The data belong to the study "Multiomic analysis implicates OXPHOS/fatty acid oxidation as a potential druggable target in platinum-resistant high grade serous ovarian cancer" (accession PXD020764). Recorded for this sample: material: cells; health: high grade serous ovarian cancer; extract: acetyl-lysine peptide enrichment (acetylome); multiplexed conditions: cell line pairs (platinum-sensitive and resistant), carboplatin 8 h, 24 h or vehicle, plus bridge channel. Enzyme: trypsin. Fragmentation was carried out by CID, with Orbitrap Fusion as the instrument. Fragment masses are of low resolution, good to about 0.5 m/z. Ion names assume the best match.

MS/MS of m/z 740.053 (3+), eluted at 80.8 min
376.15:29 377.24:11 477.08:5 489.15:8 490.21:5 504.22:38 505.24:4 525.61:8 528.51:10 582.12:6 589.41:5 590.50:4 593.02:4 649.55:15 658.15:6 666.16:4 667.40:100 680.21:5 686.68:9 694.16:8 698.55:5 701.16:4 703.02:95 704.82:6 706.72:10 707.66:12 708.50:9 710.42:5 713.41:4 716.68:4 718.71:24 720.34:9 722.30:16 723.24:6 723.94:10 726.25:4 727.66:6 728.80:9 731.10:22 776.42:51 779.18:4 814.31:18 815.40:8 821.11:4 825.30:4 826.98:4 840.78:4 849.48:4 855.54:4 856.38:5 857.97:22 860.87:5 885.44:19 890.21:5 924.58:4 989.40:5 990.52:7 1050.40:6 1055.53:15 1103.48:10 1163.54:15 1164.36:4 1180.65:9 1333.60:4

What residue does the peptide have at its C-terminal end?
Lysine, symbol K.

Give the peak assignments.
- 667.40: y3 or b9++
- 703.02: b10++
- 776.42: b11++
- 504.22: y2
- 376.15: y1
- 857.97: b12++
- 885.44: y5
- 814.31: y4
- 1055.53: y6
- 1163.54: b8
- 528.51: y6++
- 815.40: y4 iso1
- 1050.40: b7
- 505.24: y2 iso1
- 1333.60: b9
- 1164.36: b8 iso1

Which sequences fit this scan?
1) (tmt)-SEIDM(ox)NDIK(ac)AFYQK(tmt) [0.99]

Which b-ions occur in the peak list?
b7, b8, b9, b10, b11 and b12.